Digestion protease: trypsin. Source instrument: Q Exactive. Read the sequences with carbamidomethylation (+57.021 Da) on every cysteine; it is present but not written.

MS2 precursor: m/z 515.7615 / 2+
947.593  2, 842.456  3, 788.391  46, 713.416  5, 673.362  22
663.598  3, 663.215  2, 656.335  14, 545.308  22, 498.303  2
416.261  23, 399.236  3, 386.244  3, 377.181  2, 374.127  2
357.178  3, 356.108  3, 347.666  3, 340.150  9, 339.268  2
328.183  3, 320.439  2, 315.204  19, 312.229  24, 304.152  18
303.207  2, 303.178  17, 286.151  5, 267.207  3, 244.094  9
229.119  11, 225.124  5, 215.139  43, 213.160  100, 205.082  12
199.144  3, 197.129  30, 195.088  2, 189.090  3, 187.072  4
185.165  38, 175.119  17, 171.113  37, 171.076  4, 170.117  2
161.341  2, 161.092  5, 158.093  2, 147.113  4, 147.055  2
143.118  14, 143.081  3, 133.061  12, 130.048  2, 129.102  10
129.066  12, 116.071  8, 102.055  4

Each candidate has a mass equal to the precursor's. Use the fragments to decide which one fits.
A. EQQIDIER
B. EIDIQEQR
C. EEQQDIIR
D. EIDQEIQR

Answer: D

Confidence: 0.99
Labelled peaks: y6 788.391, a2 215.139, y3 416.261, y4 545.308, y5 673.362, y1 175.119, y2 303.178, y5-NH3 656.335, b3-H2O 340.150, y2-NH3 286.151, b2-H2O 225.124, a1 102.055, y3-NH3 399.236, y5-H2O++ 328.183, IDQ internal 357.178, y1-NH3 158.093